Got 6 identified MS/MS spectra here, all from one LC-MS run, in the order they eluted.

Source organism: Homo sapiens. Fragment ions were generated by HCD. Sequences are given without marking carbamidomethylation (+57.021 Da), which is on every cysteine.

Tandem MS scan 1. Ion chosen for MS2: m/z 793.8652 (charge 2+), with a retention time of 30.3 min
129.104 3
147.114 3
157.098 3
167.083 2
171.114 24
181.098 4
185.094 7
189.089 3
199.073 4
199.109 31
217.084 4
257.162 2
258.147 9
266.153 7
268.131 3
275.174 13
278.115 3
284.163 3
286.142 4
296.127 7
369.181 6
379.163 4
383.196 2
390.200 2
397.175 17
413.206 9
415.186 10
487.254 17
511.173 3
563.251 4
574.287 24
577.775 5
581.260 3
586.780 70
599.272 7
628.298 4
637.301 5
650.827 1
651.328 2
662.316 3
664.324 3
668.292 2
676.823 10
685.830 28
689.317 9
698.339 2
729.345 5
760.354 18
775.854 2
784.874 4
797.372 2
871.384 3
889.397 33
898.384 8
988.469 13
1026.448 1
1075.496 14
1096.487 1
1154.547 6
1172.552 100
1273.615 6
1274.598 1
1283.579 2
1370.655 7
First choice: Q(deam)SPTPSVEADSPDQK (99%)
Modified residues: deamidation on Q1
Monoisotopic mass: 1585.7108 Da
Share of listed intensity explained: 90%
Protein's organism: Homo sapiens
Neutral mass: 1585.716 Da
Ions assigned: 147.114 y1 +K | 275.174 y2 +Q | 390.200 y3 +D | 487.254 y4 +P | 574.287 y5 +S | 689.317 y6 +D | 760.354 y7 +A | 889.397 y8 +E | 988.469 y9 +V | 1075.496 y10 +S | 1172.552 y11 +P | 586.780 y11++ | 637.301 y12++ +T | 1370.655 y13 +P | 685.830 y13++ | 729.345 y14++ +S | 217.084 b2 +Q(deam)S | 415.186 b4 +PT | 599.272 b6 +PS | 698.339 b7 +V | 129.104 y1-H2O | 257.162 y2-H2O | 258.147 y2-NH3 | 871.384 y8-H2O | 1154.547 y11-H2O | 577.775 y11-H2O++ | 628.298 y12-H2O++ | 676.823 y13-H2O++ | 199.073 b2-H2O | 296.127 b3-H2O | 397.175 b4-H2O | 581.260 b6-H2O | 189.089 a2 | 286.142 a3 | 157.098 internal-SP-CO | 167.083 internal-SP-H2O | 171.114 internal-PT-CO | 181.098 internal-PT-H2O | 185.094 internal-SP | 199.109 internal-PT | 266.153 internal-PSV-H2O | 284.163 internal-PSV | 383.196 internal-SPTP | 413.206 internal-PSVE

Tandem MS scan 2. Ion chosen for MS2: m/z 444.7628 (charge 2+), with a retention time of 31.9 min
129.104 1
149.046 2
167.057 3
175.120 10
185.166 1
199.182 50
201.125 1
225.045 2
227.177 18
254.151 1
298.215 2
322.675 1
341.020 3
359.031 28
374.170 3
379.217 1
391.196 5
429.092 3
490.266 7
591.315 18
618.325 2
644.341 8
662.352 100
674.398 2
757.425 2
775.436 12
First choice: IIATVTDR (99%)
Modified residues: none
Monoisotopic mass: 887.5076 Da
Share of listed intensity explained: 83%
Protein's organism: Homo sapiens
Neutral mass: 887.511 Da
Ions assigned: 175.120 y1 +R | 391.196 y3 +TD | 490.266 y4 +V | 591.315 y5 +T | 662.352 y6 +A | 775.436 y7 +I | 227.177 b2 +II | 298.215 b3 +A | 374.170 y3-NH3 | 644.341 y6-H2O | 322.675 y6-H2O++ | 757.425 y7-H2O | 379.217 y7-H2O++ | 199.182 a2 | 201.125 internal-TV

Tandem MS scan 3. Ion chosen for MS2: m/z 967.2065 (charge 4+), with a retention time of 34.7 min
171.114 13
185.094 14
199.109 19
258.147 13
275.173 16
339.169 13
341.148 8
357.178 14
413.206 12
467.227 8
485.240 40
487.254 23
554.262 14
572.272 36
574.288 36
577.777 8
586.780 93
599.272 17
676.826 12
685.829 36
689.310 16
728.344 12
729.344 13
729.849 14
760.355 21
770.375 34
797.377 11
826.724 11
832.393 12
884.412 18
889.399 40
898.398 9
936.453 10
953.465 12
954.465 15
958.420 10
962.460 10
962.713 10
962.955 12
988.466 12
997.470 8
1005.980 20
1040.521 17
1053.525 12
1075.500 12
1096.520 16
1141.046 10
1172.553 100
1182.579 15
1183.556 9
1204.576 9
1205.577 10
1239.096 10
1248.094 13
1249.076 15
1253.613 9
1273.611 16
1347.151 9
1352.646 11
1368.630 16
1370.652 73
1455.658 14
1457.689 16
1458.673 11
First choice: AHSEAENGVEEKKKACRSPTAQSPTPSVEADSPDQK (90%)
Modified residues: only the fixed ones
Monoisotopic mass: 3864.8184 Da
Share of listed intensity explained: 65%
Protein's organism: Homo sapiens
Neutral mass: 3864.797 Da
Ions assigned: 275.173 y2 +QK | 487.254 y4 +PD | 574.288 y5 +S | 689.310 y6 +D | 760.355 y7 +A | 889.399 y8 +E | 988.466 y9 +V | 1075.500 y10 +S | 1172.553 y11 +P | 586.780 y11++ | 1273.611 y12 +T | 1370.652 y13 +P | 685.829 y13++ | 1457.689 y14 +S | 729.344 y14++ | 258.147 y2-NH3 | 577.777 y11-H2O++ | 1352.646 y13-H2O | 676.826 y13-H2O++ | 962.460 y19-H2O++ | 1040.521 y20-H2O++ | 954.465 b17-NH3++ | 962.713 precursor-H2O++++ | 962.955 precursor-NH3++++ | 171.114 internal-PT-CO | 185.094 internal-SP | 199.109 internal-PT | 341.148 internal-PDQ | 357.178 internal-SPTA | 413.206 internal-PSVE | 485.240 internal-PTAQS | 599.272 internal-PSVEAD | 729.849 y14++ isotope

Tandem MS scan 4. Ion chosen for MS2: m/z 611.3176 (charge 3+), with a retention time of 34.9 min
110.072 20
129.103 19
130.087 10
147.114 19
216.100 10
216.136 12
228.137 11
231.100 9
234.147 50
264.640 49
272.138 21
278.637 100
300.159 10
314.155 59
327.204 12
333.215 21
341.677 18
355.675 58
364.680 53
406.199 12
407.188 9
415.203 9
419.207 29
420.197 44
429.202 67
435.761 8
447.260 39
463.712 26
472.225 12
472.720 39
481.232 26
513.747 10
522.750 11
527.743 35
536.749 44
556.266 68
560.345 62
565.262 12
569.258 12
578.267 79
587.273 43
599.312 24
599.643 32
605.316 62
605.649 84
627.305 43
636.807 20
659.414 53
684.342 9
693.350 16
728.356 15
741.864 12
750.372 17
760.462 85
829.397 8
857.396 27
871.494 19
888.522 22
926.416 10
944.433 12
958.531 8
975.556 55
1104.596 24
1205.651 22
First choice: RDFHATESQTVLNVSK (99%)
Modified residues: none
Monoisotopic mass: 1830.9224 Da
Share of listed intensity explained: 89%
Protein's organism: Homo sapiens
Neutral mass: 1830.931 Da
Ions assigned: 147.114 y1 +K | 234.147 y2 +S | 333.215 y3 +V | 447.260 y4 +N | 560.345 y5 +L | 659.414 y6 +V | 760.462 y7 +T | 888.522 y8 +Q | 975.556 y9 +S | 1104.596 y10 +E | 1205.651 y11 +T | 272.138 b2 +RD | 419.207 b3 +F | 556.266 b4 +H | 278.637 b4++ | 627.305 b5 +A | 314.155 b5++ | 728.356 b6 +T | 364.680 b6++ | 857.396 b7 +E | 429.202 b7++ | 944.433 b8 +S | 472.720 b8++ | 536.749 b9++ +Q | 587.273 b10++ +T | 636.807 b11++ +V | 693.350 b12++ +L | 750.372 b13++ +N | 129.103 y1-H2O | 130.087 y1-NH3 | 216.136 y2-H2O | 871.494 y8-NH3 | 435.761 y8-H2O++ | 958.531 y9-NH3 | 355.675 b6-H2O++ | 420.197 b7-H2O++ | 926.416 b8-H2O | 463.712 b8-H2O++ | 527.743 b9-H2O++ | 578.267 b10-H2O++ | 684.342 b12-H2O++ | 741.864 b13-NH3++ | 599.312 a5 | 829.397 a7 | 605.316 precursor-H2O+++ | 605.649 precursor-NH3+++ | 216.100 internal-SQ | 228.137 internal-LN | 231.100 internal-TE | 327.204 internal-VLN | 110.072 imm. H

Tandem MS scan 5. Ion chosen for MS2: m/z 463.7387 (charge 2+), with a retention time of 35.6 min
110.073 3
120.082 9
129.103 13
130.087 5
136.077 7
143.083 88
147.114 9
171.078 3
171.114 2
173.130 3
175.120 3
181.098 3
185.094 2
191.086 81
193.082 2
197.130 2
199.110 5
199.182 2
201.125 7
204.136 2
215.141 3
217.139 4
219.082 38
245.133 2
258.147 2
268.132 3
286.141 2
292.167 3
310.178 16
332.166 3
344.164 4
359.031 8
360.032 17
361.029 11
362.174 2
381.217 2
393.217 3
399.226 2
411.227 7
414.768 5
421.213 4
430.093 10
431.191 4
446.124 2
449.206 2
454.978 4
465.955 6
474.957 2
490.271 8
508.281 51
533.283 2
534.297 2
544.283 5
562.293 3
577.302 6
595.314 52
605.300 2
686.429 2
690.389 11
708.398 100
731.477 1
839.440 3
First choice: SMLSPTYK (99%)
Modified residues: none
Monoisotopic mass: 925.4579 Da
Share of listed intensity explained: 69%
Protein's organism: Homo sapiens
Neutral mass: 925.463 Da
Ions assigned: 147.114 y1 +K | 310.178 y2 +Y | 411.227 y3 +T | 508.281 y4 +P | 595.314 y5 +S | 708.398 y6 +L | 839.440 y7 +M | 219.082 b2 +SM | 332.166 b3 +L | 129.103 y1-H2O | 130.087 y1-NH3 | 292.167 y2-H2O | 393.217 y3-H2O | 490.271 y4-H2O | 577.302 y5-H2O | 690.389 y6-H2O | 191.086 a2 | 171.114 internal-PT-CO | 173.130 internal-LS-CO | 181.098 internal-PT-H2O | 185.094 internal-SP | 199.110 internal-PT | 201.125 internal-LS | 217.139 internal-ML-CO | 245.133 internal-ML | 268.132 internal-SPT-H2O | 286.141 internal-SPT | 344.164 internal-PTY-H2O | 362.174 internal-PTY | 399.226 internal-LSPT | 449.206 internal-SPTY | 136.077 imm. Y

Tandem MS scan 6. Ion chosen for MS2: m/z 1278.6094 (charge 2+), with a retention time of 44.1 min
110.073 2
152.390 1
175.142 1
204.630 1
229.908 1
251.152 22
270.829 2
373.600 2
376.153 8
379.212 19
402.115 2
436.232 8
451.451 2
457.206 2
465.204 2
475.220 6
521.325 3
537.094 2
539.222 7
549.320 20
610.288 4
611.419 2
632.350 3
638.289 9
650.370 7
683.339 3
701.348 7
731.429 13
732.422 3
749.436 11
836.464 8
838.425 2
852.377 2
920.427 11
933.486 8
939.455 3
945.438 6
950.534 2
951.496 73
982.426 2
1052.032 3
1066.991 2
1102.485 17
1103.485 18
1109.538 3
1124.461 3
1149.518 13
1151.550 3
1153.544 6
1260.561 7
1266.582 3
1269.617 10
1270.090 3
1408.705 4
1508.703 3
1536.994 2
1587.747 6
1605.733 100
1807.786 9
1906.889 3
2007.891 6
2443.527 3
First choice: LHQGITVSDPPFDTQPRPDDSFS (90%)
Modified residues: none
Monoisotopic mass: 2555.1928 Da
Share of listed intensity explained: 73%
Protein's organism: Homo sapiens
Neutral mass: 2555.204 Da
Ions assigned: 920.427 y8 | 1149.518 y10 +TQ | 1508.703 y13 +PFD | 1605.733 y14 +P | 1807.786 y16 +SD | 1906.889 y17 +V | 2007.891 y18 +T | 1153.544 y21++ +QGI | 251.152 b2 +LH | 379.212 b3 +Q | 436.232 b4 +G | 549.320 b5 +I | 650.370 b6 +T | 749.436 b7 +V | 836.464 b8 +S | 951.496 b9 +D | 1587.747 y14-H2O | 852.377 y15-NH3++ | 945.438 y17-NH3++ | 632.350 b6-H2O | 731.429 b7-H2O | 732.422 b7-NH3 | 933.486 b9-H2O | 521.325 a5 | 1269.617 precursor-H2O++ | 1270.090 precursor-NH3++ | 110.073 imm. H